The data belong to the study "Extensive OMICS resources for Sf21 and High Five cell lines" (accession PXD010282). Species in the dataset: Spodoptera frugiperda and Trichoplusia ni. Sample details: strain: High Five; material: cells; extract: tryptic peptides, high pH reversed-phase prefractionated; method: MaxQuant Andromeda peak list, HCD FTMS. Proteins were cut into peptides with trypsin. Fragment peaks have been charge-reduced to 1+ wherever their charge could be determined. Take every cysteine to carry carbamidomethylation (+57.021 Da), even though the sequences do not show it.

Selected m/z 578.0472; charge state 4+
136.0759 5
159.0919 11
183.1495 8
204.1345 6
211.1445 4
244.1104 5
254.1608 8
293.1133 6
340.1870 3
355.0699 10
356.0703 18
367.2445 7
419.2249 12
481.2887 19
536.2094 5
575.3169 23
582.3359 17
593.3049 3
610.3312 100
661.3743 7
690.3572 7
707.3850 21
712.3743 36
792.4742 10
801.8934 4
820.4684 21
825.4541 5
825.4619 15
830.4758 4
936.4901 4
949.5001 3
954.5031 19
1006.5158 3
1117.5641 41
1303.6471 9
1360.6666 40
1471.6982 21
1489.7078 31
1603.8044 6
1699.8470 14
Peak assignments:
immonium Y	136.0759
immonium W	159.0919
int(PI-CO)	183.1495
y2	204.1345
int(PI)	211.1445
int(GW)	244.1104
b2	254.1608
int(YE)	293.1133
int(EPL)	340.1870
b3	367.2445
y4	419.2249
b4	481.2887
y6	575.3169
a5	582.3359
b5-NH3	593.3049
b5	610.3312
b6-NH3	690.3572
b6	707.3850
y7	712.3743
a7	792.4742
y14 2+	801.8934
b7	820.4684
y8	825.4541
y9-H2O	936.4901
y9	954.5031
y10	1117.5641
y11	1303.6471
y12	1360.6666
y13-H2O	1471.6982
y13	1489.7078
y15	1699.8470
Hits:
* RPINEPLEGWYEIHGVSQGK (0.99)
PTMs: none | Precursor mass error: -0.1 ppm | Explained intensity: 88% | Organism: Trichoplusia ni | Stretches of unproven order: R1-P2, G15-V16, S17-Q18, G19-K20